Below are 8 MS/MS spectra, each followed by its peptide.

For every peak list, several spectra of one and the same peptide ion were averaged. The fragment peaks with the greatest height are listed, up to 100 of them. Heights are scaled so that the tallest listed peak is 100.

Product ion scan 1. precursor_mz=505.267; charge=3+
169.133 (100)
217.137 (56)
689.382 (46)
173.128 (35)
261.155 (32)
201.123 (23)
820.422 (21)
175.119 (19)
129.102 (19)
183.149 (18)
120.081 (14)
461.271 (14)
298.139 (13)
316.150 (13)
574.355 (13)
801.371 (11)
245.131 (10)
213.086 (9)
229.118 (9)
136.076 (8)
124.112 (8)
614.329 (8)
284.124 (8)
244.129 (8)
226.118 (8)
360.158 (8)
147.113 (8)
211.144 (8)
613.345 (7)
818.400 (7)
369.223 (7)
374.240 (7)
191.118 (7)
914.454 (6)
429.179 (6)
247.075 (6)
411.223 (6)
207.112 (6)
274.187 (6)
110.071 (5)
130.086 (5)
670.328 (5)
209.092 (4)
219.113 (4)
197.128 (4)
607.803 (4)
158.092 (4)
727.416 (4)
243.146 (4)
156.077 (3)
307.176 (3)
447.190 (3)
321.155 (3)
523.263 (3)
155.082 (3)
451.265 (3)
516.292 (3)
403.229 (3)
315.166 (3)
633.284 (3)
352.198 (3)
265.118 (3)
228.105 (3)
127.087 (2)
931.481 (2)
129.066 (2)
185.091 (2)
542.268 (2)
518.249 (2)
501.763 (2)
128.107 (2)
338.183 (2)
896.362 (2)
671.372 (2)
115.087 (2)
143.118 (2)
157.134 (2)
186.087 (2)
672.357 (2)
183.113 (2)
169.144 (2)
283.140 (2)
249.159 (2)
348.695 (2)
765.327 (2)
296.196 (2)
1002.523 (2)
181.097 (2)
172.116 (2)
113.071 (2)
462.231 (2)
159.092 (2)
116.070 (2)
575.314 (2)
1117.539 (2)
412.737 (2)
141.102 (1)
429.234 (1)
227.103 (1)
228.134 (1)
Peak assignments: y1-NH3 = 158.092, a2 = 173.128, y1 = 175.119, b2-H2O = 183.113, b2 = 201.123, y2 = 274.187, y3 = 403.229, y9 2+ = 501.763, y11 2+ = 607.803, y5 = 633.284, y7-NH3 = 801.371, y7 = 818.400, y8-NH3 = 914.454, y8 = 931.481, y9 = 1002.523, y10 = 1117.539
Call: SIVPN(deam)ALGKDDEVR
How sure: secure
Explained intensity: 17%
Bond coverage: 10 of 13
Protein's organism: Escherichia coli
Residues the ladder does not order: S1-I2, G8-K9

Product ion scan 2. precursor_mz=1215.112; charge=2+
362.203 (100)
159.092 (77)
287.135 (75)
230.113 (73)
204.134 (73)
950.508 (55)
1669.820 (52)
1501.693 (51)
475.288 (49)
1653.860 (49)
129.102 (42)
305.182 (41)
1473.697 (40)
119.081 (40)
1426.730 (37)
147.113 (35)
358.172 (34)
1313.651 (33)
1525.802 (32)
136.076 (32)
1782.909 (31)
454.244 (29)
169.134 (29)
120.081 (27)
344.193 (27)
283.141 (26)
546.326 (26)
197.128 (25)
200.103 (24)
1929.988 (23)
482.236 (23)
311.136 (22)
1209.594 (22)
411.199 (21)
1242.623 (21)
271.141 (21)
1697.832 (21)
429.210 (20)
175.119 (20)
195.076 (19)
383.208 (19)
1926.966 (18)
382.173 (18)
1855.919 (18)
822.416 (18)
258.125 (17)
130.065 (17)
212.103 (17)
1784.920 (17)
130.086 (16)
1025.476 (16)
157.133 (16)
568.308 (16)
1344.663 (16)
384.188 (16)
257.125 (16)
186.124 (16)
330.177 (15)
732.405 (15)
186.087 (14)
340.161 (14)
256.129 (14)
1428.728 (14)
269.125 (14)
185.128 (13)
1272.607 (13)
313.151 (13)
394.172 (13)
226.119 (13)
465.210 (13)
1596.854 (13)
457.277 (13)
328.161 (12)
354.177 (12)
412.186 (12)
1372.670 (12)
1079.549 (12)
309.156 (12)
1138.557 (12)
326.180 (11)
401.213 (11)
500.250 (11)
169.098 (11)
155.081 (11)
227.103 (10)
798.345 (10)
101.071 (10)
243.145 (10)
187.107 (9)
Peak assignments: Imm-Q = 101.071, b3-H2O = 212.103, b3 = 230.113, y3-H2O = 340.161, y3 = 358.172, y4-H2O = 411.199, y4-NH3 = 412.186, y4 = 429.210, y5 = 500.250, y12-NH3 = 1209.594, b14-H2O = 1272.607, y14 = 1426.730, y16 = 1596.854, y17 = 1653.860, y19 = 1926.966, b20 = 1929.988
Call: SAASSVIC(cam)GIGVTSAQMPIVAAPNQ
How sure: probable
Explained intensity: 18%
Bond coverage: 8 of 24
Residues the ladder does not order: S1-A3, S4-V6, I7-C8, I10-G11, V12-V20, P23-Q25

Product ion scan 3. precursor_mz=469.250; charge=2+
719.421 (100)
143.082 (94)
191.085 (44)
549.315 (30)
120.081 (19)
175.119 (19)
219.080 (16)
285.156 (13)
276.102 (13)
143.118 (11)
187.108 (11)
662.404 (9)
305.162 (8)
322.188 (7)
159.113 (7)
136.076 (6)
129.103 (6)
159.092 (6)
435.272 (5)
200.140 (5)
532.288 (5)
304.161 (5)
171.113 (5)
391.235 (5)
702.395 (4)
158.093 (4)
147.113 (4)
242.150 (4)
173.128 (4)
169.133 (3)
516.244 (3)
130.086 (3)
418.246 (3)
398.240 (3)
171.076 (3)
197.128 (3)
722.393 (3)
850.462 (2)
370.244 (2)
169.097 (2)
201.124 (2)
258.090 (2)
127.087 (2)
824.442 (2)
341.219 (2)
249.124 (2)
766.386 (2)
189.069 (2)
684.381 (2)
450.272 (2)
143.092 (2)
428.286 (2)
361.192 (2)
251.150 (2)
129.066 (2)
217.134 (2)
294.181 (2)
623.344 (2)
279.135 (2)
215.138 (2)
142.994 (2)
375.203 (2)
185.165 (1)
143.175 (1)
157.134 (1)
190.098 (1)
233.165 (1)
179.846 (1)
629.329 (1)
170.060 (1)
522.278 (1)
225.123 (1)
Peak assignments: Imm-F = 120.081, int(GI-CO) = 143.118, y1-NH3 = 158.093, int(GI) = 171.113, y1 = 175.119, int(MG) = 189.069, a2 = 191.085, b2 = 219.080, b3-H2O = 258.090, b3 = 276.102, int(GIN) = 285.156, y2-NH3 = 305.162, y2 = 322.188, int(INL) = 341.219, int(NLF) = 375.203, int(GINL) = 398.240, y3-NH3 = 418.246, y3 = 435.272, y4-NH3 = 532.288, y4 = 549.315, y5 = 662.404, y6-NH3 = 702.395, y6 = 719.421, y7 = 850.462
Call: SMGINLFR
How sure: secure
Explained intensity: 60%
Bond coverage: 7 of 7
Protein's organism: Escherichia coli
Residues the ladder does not order: none

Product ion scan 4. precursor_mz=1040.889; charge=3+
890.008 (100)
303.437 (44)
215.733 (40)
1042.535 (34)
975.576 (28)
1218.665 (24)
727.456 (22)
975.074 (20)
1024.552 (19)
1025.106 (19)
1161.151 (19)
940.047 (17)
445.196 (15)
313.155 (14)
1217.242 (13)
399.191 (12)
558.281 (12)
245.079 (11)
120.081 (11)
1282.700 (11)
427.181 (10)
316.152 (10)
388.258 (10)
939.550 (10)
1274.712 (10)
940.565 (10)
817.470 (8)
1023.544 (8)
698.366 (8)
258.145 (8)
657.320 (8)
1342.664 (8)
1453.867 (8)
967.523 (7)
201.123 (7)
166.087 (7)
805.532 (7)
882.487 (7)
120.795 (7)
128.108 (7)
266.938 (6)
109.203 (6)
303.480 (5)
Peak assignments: b2 = 201.123, y2-NH3 = 258.145, int(PTN) = 313.155, b3 = 316.152, y3 = 388.258, b4-H2O = 427.181, b4 = 445.196, b5 = 558.281, y16 2+ = 890.008, y17 2+ = 939.550, y17 2+ isotope = 940.047, y18 2+ = 975.074, y18 2+ isotope = 975.576, b13 = 1342.664
Call: SLDELQDGSQVAVPNDPTNLGRSLLLLQK
How sure: probable
Explained intensity: 40%
Bond coverage: 8 of 28
Protein's organism: Escherichia coli
Residues the ladder does not order: S1-L2, Q6-V11, P14-L26, L27-K29

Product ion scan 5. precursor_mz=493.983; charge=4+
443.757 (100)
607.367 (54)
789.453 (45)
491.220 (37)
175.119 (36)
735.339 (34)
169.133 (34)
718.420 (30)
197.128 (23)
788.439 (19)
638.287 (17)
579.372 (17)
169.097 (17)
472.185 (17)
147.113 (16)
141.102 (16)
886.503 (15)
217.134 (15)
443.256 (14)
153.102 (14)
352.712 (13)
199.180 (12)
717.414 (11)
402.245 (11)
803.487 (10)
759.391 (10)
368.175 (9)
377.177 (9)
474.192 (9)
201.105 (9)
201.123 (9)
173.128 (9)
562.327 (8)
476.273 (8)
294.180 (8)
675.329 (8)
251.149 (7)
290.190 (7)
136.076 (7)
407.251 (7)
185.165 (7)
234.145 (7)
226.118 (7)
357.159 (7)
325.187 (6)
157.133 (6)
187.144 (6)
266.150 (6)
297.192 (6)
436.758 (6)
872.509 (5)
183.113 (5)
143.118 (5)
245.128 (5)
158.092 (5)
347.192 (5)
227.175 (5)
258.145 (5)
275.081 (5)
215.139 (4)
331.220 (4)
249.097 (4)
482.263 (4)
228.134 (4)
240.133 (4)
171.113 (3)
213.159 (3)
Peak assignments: y1-NH3 = 158.092, y1 = 175.119, b6 2+ = 352.712, int(PVC(cam)) = 357.159, y6 2+ = 368.175, y3 = 377.177, b7 2+ = 402.245, b3 = 407.251, int(PVC(cam)N(deam)) = 472.185, y4-NH3 = 474.192, b4-H2O = 476.273, b8 2+ = 482.263, y4 = 491.220, a5 = 579.372, b5 = 607.367, y5 = 638.287, y6 = 735.339, b7 = 803.487
Call: RLHSIPVC(cam)N(deam)C(cam)PFNSDR
How sure: secure
Explained intensity: 34%
Bond coverage: 10 of 15
Residues the ladder does not order: R1-H3, S4-I5, N9-C10, S14-D15

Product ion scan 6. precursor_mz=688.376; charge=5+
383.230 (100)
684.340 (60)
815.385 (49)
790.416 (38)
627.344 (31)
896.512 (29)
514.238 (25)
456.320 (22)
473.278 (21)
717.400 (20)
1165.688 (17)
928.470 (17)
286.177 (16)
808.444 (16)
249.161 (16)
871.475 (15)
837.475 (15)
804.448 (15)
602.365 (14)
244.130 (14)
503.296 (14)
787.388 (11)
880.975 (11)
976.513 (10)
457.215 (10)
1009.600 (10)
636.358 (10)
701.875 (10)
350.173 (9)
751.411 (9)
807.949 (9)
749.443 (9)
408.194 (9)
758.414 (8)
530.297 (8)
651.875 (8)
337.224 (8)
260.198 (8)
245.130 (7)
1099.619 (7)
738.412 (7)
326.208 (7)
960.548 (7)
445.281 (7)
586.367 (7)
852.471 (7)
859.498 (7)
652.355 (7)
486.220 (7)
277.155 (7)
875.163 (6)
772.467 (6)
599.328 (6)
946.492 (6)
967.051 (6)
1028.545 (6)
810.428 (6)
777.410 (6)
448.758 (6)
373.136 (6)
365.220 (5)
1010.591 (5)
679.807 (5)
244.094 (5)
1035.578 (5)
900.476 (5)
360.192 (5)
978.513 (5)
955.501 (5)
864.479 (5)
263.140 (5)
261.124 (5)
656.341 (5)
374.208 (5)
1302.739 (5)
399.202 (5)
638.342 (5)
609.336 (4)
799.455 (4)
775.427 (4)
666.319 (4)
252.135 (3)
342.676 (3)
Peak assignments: int(ADG) = 244.094, y2 = 260.198, b7 2+ = 342.676, b8 2+ = 408.194, int(AFLL) = 445.281, y8 2+ = 448.758, y4 = 456.320, b4 = 457.215, b5 = 514.238, y12 2+ = 651.875, a7 = 656.341, b7 = 684.340, b22 3+ = 777.410, a8 = 787.388, y7 = 799.455, y22 3+ = 804.448, b23 3+ = 810.428, b8 = 815.385, y23 3+ = 837.475, y24 3+ = 875.163, y8 = 896.512, a9 = 900.476, b9 = 928.470, y17 2+ = 967.051, y9 = 1009.600, y9 isotope = 1010.591, y18 2+ = 1035.578, y11 = 1165.688, y12 = 1302.739
Call: RNADGLGMLVAQAAHAFLLWHGVLPDVEPVIK
How sure: secure
Explained intensity: 39%
Bond coverage: 16 of 31
Protein's organism: Escherichia coli
Residues the ladder does not order: R1-D4, L6-G7, A11-A14, A16-W20, D26-E28, P29-V30, I31-K32

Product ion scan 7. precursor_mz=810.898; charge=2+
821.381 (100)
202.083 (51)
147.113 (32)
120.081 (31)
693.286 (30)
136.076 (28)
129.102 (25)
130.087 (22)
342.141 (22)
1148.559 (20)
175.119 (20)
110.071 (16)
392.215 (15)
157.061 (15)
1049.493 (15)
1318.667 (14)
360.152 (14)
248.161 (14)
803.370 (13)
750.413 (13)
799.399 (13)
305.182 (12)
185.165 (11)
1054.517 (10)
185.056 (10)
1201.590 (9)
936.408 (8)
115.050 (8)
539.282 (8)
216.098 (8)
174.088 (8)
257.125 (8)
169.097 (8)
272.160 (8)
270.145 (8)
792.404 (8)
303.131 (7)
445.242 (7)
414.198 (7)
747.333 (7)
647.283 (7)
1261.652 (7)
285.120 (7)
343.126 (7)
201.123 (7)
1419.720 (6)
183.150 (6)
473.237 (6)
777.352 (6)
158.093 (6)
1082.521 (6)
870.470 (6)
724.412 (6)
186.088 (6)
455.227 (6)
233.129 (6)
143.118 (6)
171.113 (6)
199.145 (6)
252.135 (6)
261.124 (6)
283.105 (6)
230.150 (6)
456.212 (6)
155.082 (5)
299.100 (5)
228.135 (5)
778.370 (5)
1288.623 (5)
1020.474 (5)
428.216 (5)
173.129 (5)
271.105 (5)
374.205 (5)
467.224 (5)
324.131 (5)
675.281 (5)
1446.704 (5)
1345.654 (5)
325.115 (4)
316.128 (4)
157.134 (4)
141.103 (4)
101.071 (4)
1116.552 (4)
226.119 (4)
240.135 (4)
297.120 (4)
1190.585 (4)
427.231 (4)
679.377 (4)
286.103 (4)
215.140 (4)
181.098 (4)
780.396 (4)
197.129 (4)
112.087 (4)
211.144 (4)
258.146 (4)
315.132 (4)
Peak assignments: Imm-F = 120.081, y1-H2O = 129.102, y1-NH3 = 130.087, Imm-Y = 136.076, int(GL-CO) = 143.118, y1 = 147.113, int(GL) = 171.113, a2 = 174.088, b2-NH3 = 185.056, b2 = 202.083, int(NT) = 216.098, y2-H2O = 230.150, int(PY-CO) = 233.129, y2 = 248.161, int(PY) = 261.124, int(TGL) = 272.160, b3-H2O = 285.120, b3-NH3 = 286.103, b3 = 303.131, y3 = 305.182, b4-H2O = 342.141, b4-NH3 = 343.126, b4 = 360.152, y4-H2O = 374.205, y4 = 392.215, a5 = 445.242, b5-H2O = 455.227, b5-NH3 = 456.212, b5 = 473.237, y5 = 539.282, y7 = 799.399, y8 = 936.408, y9 = 1049.493, a10 = 1054.517, b10 = 1082.521, y10 = 1148.559, y11 = 1261.652, y12 = 1318.667, y13 = 1419.720
Call: SNTGLVIDPYFSGTK plus a sodium ion in place of a proton (+21.982 Da), site not determined
How sure: secure
Protein's organism: Escherichia coli

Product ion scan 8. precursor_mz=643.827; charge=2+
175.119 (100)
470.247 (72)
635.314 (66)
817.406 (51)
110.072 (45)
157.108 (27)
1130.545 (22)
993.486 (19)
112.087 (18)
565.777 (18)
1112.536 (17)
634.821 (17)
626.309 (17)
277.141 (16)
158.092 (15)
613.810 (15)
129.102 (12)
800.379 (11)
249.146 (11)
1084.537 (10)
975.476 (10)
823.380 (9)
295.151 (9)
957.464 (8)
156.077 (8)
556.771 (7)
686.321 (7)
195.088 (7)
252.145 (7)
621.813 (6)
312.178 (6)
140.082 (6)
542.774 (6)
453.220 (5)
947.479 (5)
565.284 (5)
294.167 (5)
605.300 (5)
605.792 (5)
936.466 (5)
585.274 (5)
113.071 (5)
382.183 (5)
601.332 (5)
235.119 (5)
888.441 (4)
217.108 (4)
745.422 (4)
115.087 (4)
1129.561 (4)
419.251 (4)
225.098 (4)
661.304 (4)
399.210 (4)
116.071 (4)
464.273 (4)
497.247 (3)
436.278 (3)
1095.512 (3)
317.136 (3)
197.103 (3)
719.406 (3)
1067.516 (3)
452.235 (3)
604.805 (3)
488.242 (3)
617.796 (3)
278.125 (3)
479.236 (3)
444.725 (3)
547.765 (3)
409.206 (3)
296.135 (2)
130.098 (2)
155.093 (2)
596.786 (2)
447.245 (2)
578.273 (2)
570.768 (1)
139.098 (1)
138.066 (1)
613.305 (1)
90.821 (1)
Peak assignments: Imm-H = 110.072, Imm-R-NH3 = 112.087, y1-H2O = 157.108, y1-NH3 = 158.092, y1 = 175.119, int(HG) = 195.088, int(SH-CO) = 197.103, int(SH) = 225.098, b2-NH3 = 277.141, int(ASH-H2O) = 278.125, b2 = 294.167, y2-NH3 = 295.151, int(ASH) = 296.135, y2 = 312.178, y3-NH3 = 382.183, y3 = 399.210, b7 2+ = 409.206, a4 = 436.278, b8 2+ = 444.725, b4-NH3 = 447.245, y4-H2O = 452.235, y4-NH3 = 453.220, b4 = 464.273, y4 = 470.247, b9-H2O 2+ = 479.236, b9 2+ = 488.242, y9 2+ = 497.247, b10-H2O 2+ = 547.765, b10 2+ = 556.771, y10 2+ = 565.777, y5 = 585.274, b5 = 601.332, parent-H2O 2+ = 634.821, parent-NH3 2+ = 635.314, y6 = 686.321, b7-NH3 = 800.379, b7 = 817.406, y7 = 823.380, b8 = 888.441, y8 = 936.466, a9 = 947.479, b9-H2O = 957.464, b9 = 975.476, y9 = 993.486, a10 = 1084.537, b10-NH3 = 1095.512, b10 = 1112.536, y10 = 1130.545
Call: RHGLHTDASHR
How sure: secure
Explained intensity: 80%
Bond coverage: 10 of 10
Protein's organism: Escherichia coli
Residues the ladder does not order: none

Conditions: Sampled organism(s): Escherichia coli. For these spectra the fragmentation method was HCD.